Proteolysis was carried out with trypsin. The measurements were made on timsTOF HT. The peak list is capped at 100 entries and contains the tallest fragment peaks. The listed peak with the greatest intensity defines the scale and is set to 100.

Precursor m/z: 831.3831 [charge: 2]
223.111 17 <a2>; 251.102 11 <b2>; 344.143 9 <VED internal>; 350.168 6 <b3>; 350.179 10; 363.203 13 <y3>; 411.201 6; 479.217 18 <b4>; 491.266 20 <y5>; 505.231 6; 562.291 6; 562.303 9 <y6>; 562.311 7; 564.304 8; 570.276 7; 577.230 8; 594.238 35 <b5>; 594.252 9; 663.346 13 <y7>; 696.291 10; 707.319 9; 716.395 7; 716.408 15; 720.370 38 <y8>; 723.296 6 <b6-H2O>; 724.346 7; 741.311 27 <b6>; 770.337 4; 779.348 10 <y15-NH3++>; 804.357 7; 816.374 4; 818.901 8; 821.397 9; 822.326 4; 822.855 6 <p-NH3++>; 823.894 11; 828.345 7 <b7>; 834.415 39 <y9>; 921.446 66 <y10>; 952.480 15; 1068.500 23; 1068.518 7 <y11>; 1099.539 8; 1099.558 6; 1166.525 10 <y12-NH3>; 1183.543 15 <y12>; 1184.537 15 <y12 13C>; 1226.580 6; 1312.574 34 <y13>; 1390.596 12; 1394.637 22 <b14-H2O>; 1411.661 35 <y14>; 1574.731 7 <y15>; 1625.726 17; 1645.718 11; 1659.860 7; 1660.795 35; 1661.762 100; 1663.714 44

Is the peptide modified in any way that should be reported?
No modification to report.

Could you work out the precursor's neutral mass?
1660.752 Da, from (m/z − 1.00728) × 2.

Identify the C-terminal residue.
K (lysine).

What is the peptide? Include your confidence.
SYVEDFSNGTAGALCK (confident)

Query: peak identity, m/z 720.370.
What appears at m/z 720.370 is y8, namely the last 8 residues (GTAGALCK), charge 1+.

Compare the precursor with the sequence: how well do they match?
The deviation from the calculated m/z of 831.3774 is +6.8 ppm.